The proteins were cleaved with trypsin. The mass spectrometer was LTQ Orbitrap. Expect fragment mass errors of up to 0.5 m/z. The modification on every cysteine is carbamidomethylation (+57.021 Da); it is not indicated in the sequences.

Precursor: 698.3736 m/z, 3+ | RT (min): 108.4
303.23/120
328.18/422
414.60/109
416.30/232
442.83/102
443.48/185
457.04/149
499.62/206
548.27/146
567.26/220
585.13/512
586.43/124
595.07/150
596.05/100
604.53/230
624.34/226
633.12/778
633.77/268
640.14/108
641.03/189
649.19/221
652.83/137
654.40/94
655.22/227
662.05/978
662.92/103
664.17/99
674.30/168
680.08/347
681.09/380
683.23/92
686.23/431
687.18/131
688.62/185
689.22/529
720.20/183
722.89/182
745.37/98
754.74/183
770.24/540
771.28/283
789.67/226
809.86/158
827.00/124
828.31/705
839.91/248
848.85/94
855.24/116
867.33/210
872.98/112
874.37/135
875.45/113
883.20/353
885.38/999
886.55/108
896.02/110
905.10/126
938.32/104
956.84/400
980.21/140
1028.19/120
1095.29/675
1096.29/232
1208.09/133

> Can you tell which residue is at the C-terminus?
R (arginine).

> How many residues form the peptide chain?
The peptide is 19 residues long.

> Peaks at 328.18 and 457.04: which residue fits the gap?
The residue mass of glutamate (E) is 129.04, which matches the gap of 128.86.

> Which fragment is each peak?
| m/z | ion |
|---|---|
| 328.18 | y(2) |
| 457.04 | y(3) |
| 499.62 | y(9)++ |
| 548.27 | b(10)++ or y(10)-H2O++ |
| 567.26 | y(4)-H2O |
| 585.13 | y(4) |
| 586.43 | b(5) |
| 633.12 | b(12)++ |
| 662.05 | b(13)++ |
| 683.23 | y(5)-NH3 |
| 754.74 | b(15)++ or y(14)++ |
| 770.24 | b(7) |
| 828.31 | y(7) |
| 867.33 | b(8) or y(8)-H2O |
| 883.20 | b(17)++ |
| 885.38 | y(8) |
| 886.55 | y(8) M+1 |
| 956.84 | b(18)++ |

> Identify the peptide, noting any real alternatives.
LPFLDIAPLDIGGADQEFR[Label:13C(6)], probability 99%

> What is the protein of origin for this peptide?
Collagen alpha-2(I) chain (Col1a2, Q01149), residues 1345 to 1363.

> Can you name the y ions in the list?
y2, y3, y4, y7, y8 and y9.

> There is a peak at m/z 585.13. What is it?
The peak at m/z 585.13 is the ion y(4), which here means the last 4 residues (QEFR), charge 1+.